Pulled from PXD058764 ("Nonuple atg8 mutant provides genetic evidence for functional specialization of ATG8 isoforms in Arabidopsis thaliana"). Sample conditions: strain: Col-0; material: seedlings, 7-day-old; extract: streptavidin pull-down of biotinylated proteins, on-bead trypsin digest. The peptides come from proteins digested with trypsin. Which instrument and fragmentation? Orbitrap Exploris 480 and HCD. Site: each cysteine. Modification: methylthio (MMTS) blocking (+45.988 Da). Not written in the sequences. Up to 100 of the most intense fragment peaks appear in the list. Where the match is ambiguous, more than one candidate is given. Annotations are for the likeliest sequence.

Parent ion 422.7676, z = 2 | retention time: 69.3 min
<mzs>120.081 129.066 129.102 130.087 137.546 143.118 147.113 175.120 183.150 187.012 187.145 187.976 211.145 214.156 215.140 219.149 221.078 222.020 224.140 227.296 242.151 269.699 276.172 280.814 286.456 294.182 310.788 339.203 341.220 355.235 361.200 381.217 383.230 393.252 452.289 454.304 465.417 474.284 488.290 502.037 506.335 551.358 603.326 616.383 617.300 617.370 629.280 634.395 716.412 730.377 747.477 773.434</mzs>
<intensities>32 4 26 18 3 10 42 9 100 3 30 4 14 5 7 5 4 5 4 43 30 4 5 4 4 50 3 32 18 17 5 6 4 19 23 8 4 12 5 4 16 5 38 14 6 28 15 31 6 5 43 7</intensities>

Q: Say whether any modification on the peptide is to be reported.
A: No, none to report.

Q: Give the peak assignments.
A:
  147.11 y1
  294.18 y2
  393.25 y3
  506.34 y4
  634.40 y5
  747.48 y6
  211.15 b2
  339.20 b3
  452.29 b4
  551.36 b5
  129.10 y1-H2O
  130.09 y1-NH3
  276.17 y2-H2O
  617.37 y5-NH3
  183.15 a2
  214.16 int. IQ-CO
  242.15 int. IQ
  341.22 int. QLV
  355.24 int. IQL
  454.30 int. IQLV
  488.29 int. QLVF
  120.08 immonium F

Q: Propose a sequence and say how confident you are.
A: PIQLVFK
Probability: 0.99
Other possibilities: nothing close

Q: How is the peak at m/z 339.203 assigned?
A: The signal at m/z 339.203 is annotated b3: the first 3 residues (PIQ), charge 1+.